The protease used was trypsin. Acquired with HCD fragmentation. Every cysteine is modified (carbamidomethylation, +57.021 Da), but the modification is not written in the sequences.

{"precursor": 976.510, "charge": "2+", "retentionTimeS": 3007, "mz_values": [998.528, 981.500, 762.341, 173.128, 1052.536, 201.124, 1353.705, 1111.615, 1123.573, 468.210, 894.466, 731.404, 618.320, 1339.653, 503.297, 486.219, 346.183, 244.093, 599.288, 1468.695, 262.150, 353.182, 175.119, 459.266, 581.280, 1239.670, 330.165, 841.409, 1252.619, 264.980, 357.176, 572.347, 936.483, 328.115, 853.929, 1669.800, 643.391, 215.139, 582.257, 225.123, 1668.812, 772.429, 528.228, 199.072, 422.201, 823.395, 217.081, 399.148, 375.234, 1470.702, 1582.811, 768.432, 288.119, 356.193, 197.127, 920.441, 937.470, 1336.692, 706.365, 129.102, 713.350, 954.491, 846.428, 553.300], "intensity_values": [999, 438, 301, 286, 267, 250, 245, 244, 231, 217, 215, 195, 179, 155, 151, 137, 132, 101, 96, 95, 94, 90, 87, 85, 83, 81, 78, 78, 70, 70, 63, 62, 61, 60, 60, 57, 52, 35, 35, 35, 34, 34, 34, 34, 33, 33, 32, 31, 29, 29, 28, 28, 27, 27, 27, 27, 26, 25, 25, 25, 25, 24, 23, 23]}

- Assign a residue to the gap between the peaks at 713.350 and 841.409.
  The gap amounts to 128.059; the matching residue is glutamine (Q) at residue mass 128.059.

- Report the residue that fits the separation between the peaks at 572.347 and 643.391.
  Difference 71.044, in line with alanine (A) (residue mass 71.037).

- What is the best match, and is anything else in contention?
    EIQDINQLPEEALLGNR (confidence 99%)

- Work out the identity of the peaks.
  m/z 998.528: y9
m/z 981.500: y9-NH3
m/z 1353.705: y12
m/z 1111.615: y10
m/z 468.210: b4-H2O
m/z 486.219: b4
m/z 346.183: y3
m/z 244.093: QD internal
m/z 353.182: b3-H2O
m/z 175.119: y1
m/z 459.266: y4
m/z 1239.670: y11
m/z 841.409: b7
m/z 357.176: IQD internal
m/z 572.347: y5
m/z 936.483: b8-H2O
m/z 643.391: y6
m/z 215.139: a2
m/z 225.123: b2-H2O
m/z 772.429: y7
m/z 823.395: b7-H2O
m/z 356.193: INQ internal
m/z 937.470: b8-NH3
m/z 1336.692: y12-NH3
m/z 713.350: b6
m/z 954.491: b8
m/z 846.428: y15-H2O++

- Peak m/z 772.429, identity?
  The signal at m/z 772.429 is annotated y7: the last 7 residues (EALLGNR), charge 1+.

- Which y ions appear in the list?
  y1, y3, y4, y5, y6, y7, y9, y10, y11 and y12.

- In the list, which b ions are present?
  b4, b6, b7 and b8.

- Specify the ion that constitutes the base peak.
  At m/z 998.528 the ion is y9, which denotes the last 9 residues (PEEALLGNR), charge 1+.